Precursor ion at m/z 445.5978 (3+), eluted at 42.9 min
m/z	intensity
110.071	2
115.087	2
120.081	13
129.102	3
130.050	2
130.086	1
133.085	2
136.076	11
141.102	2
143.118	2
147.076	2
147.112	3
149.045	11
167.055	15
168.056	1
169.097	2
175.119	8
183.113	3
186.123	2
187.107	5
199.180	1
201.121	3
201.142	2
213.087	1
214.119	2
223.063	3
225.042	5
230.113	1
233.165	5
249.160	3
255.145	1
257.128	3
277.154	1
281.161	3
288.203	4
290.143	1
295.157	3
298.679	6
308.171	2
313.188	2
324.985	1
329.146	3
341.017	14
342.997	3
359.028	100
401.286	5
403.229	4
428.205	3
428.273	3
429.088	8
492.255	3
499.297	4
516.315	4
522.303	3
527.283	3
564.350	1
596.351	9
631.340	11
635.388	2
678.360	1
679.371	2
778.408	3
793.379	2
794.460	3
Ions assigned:
y1 +R	175.119
y3++ +VP	186.123
y5 +AG	499.297
y6 +P	596.351
y6++	298.679
b3 +DVN	329.146
b5 +VV	527.283
y2-NH3	255.145
a2	187.107
Candidate: DVNVVVIPAGVPR
Conf.: 90%
Could also be: -
Modifications: none
Share of listed intensity explained: 12%
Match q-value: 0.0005
Measured neutral mass: 1333.772 Da

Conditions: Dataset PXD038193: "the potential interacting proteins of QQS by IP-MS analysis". Species sampled: Arabidopsis thaliana. Sample conditions: material: anthers; time: flower stage 12-15; genotype: QQS overexpression (35S:QQS-Flag); extract: anti-FLAG immunoprecipitation. Protease: trypsin. Fragmentation: HCD; instrument: LTQ.